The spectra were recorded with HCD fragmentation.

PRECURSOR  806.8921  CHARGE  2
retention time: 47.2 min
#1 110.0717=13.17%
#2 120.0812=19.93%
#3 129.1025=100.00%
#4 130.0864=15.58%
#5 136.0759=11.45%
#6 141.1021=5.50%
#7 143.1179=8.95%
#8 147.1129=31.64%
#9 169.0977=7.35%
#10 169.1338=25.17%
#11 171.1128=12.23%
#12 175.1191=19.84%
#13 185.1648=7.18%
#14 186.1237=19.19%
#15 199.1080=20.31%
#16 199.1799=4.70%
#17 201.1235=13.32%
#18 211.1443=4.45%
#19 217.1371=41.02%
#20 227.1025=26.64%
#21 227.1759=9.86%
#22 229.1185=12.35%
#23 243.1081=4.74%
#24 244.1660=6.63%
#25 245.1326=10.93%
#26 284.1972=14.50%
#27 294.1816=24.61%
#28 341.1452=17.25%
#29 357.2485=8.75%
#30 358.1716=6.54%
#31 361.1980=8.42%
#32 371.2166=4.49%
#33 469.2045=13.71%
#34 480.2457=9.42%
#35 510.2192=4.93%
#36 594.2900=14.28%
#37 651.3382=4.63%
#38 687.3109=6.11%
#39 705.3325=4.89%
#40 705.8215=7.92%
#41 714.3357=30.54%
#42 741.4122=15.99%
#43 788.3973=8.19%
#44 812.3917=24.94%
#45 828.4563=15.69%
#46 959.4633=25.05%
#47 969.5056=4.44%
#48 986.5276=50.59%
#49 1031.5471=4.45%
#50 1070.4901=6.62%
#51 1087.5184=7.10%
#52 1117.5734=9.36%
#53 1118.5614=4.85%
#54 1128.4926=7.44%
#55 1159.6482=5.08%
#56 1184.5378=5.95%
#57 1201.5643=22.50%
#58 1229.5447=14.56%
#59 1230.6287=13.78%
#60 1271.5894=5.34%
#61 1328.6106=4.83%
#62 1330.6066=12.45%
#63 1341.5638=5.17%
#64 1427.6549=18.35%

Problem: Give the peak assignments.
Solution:
147.11 → y1 +K
294.18 → y2 +F
480.25 → y4 +GE
594.29 → y5 +N
812.39 → y7 +AF
959.46 → y8 +F
1087.52 → y9 +Q
1201.56 → y10 +N
1330.61 → y11 +E
1427.65 → y12 +P
714.34 → y12++
186.12 → b2 +GK
129.10 → y1-H2O
130.09 → y1-NH3
1070.49 → y9-NH3
1184.54 → y10-NH3
705.33 → y12-H2O++
705.82 → y12-NH3++
169.10 → b2-NH3
341.15 → internal PEN
469.20 → internal PENQ
687.31 → internal PENQFA
120.08 → imm F

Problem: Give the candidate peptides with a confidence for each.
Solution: GKPENQFAFNGEFK
Assignment confidence: 99%

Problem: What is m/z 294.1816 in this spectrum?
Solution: The peak at m/z 294.1816 is y2: the last 2 residues (FK), charge 1+.

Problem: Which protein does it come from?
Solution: Inorganic pyrophosphatase 2, mitochondrial (PPA2, Q9H2U2), residues 246 to 259.

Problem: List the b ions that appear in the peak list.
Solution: b2.